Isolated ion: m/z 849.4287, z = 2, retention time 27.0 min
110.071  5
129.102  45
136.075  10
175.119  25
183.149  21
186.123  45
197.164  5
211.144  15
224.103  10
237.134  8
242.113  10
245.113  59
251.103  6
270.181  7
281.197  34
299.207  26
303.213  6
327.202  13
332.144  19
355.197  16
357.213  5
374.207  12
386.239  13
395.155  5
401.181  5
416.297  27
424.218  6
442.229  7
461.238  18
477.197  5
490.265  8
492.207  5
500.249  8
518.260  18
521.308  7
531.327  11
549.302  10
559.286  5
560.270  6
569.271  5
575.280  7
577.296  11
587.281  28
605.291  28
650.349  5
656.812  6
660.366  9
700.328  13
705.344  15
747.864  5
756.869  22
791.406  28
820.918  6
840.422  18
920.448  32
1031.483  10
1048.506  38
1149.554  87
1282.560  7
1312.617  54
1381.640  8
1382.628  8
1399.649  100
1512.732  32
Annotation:
  1399.649 y11
  1149.554 y9
  1312.617 y10
  186.123 b2
  1048.506 y8
  281.197 b3-H2O
  920.448 y7
  1512.732 y12
  791.406 y6
  416.297 y3
  299.207 b3
  175.119 y1
  756.869 y12++
  840.422 precursor-H2O++
  700.328 y11++
  386.239 b4
  531.327 y4
  136.075 Y immonium
  549.302 b5
  1031.483 y8-NH3
  660.366 y5
  1382.628 y11-NH3
  1381.640 y11-H2O
  1282.560 b11
  575.280 y9++
  521.308 a5
  820.918 y13++
  303.213 y2
  656.812 y10++
  251.103 int. SY
  747.864 y12-H2O++
  357.213 int. DLK
  650.349 b6
Suggested sequence: GKLSYTQQ[+0.9840]MEDLKR (secure, 99%)
Modified residues: deamidation on Q8
Chemical formula: C72H120N20O25S
Monoisotopic mass: 1696.8454 Da
Explained intensity: 63%
Bonds covered: 13 of 13
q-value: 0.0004
Protein: Myosin-6 (MYH6, P13533)
Location: 1306-1319

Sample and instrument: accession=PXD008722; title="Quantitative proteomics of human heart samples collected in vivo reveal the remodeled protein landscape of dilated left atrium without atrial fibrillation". Sampled organism(s): Homo sapiens. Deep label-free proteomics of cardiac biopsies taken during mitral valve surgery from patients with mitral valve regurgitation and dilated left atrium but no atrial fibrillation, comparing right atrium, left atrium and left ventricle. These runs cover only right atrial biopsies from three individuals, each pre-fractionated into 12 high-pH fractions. Sample conditions: material: right atrium biopsy; clinical group: mitral valve regurgitation; fraction: 3. Proteolytic enzyme: trypsin. Mass spectrometer: Q Exactive. Fragmentation method: HCD.